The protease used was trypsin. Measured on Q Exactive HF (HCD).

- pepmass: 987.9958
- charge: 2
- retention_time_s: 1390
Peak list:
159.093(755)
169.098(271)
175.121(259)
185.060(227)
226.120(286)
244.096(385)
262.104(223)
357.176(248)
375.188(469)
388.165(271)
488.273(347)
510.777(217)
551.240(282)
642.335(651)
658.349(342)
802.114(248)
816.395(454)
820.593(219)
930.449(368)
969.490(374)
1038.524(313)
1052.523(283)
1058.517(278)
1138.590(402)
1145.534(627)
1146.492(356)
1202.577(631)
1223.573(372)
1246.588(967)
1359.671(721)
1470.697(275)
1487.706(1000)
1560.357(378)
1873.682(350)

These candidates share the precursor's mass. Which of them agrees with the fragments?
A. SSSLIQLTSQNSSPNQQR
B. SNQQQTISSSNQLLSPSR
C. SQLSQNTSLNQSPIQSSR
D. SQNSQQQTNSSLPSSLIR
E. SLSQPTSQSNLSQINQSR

The answer is A. b and y ions matched: 12 for A, 1 for B, 1 for C, 1 for D and 1 for E.

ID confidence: 99%
Fragment annotation:
ion	m/z
y1	175.121
b3-H2O	244.096
b3	262.104
b4-H2O	357.176
b4	375.188
b5	488.273
y5	642.335
y7	816.395
y8	930.449
y9	1058.517
y10	1145.534
y11	1246.588
y12	1359.671
y13-NH3	1470.697
y13	1487.706